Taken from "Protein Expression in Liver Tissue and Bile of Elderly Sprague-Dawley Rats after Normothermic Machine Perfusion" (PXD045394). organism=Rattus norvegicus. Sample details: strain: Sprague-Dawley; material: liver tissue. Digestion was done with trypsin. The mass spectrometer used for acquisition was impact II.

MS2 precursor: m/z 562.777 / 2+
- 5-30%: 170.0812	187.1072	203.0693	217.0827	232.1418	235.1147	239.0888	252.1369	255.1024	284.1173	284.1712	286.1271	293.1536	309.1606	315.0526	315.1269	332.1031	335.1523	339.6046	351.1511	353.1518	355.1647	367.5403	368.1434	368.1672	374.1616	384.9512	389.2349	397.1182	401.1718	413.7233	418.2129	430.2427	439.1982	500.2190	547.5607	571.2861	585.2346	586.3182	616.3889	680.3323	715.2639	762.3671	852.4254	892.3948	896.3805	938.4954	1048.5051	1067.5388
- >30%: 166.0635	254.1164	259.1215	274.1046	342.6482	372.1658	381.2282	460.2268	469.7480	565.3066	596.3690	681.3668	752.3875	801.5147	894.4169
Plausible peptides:
1. ADSVAWNPHK - 0.99
Molecular formula: C50H73N15O15
Theoretical neutral mass: 1123.5411 Da
Bonds covered: 5 of 9
Neutral mass: 1123.539 Da
Peak identities:
284.1712 y2
381.2282 y3
752.3875 y6
938.4954 y8
469.7480 y8++
274.1046 b3
355.1647 b4-H2O